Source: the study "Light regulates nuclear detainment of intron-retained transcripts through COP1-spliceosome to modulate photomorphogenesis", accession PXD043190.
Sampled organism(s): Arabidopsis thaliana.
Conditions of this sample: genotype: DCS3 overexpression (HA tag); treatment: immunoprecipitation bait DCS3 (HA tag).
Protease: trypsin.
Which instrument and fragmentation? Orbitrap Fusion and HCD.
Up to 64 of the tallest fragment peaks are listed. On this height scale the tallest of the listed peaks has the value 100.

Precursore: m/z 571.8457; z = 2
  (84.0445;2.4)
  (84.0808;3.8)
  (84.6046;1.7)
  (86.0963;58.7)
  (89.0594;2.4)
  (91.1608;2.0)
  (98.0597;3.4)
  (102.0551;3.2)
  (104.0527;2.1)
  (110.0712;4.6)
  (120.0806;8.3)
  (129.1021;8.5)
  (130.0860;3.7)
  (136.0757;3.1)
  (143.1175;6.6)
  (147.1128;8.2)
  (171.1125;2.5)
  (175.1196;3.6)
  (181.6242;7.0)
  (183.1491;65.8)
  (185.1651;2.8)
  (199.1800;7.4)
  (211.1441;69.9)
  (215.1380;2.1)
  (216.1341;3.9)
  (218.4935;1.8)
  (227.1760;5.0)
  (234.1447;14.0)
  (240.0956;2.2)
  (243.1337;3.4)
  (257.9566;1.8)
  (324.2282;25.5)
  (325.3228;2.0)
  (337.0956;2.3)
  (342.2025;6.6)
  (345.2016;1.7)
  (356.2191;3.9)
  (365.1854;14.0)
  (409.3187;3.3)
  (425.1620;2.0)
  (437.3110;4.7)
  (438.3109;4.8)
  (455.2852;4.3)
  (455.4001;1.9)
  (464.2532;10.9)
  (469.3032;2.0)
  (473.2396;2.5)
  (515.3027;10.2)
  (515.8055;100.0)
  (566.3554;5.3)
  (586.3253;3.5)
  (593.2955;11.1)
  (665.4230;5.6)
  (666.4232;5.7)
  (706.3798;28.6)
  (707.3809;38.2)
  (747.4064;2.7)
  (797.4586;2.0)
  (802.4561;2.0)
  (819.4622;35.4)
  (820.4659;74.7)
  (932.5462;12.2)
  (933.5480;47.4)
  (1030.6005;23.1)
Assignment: IPLILEVMSK, 99%
PTMs: none
Precursor error: -1.1 ppm
Matched intensity: 55%
Bonds covered: 9 of 9
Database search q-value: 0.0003
Precursor neutral mass: 1141.677 Da
Order not shown by the fragments: none
Peak annotations: 147.1128 -> y1; 234.1447 -> y2; 365.1854 -> y3; 464.2532 -> y4; 593.2955 -> y5; 706.3798 -> y6; 819.4622 -> y7; 932.5462 -> y8; 515.3027 -> y9 2+; 211.1441 -> b2; 324.2282 -> b3; 437.3110 -> b4; 129.1021 -> y1-H2O; 130.0860 -> y1-NH3; 216.1341 -> y2-H2O; 183.1491 -> a2; 409.3187 -> a4; 199.1800 -> internal LI-CO; 215.1380 -> internal LE-CO; 227.1760 -> internal LI; 243.1337 -> internal LE; 342.2025 -> internal LEV; 356.2191 -> internal ILE; 455.2852 -> internal ILEV; 469.3032 -> internal LILE; 473.2396 -> internal LEVM; 566.3554 -> internal PLILE; 665.4230 -> internal PLILEV; 84.0445 -> immonium E-H2O; 84.0808 -> immonium K-NH3; 86.0963 -> immonium L/I; 102.0551 -> immonium E; 104.0527 -> immonium M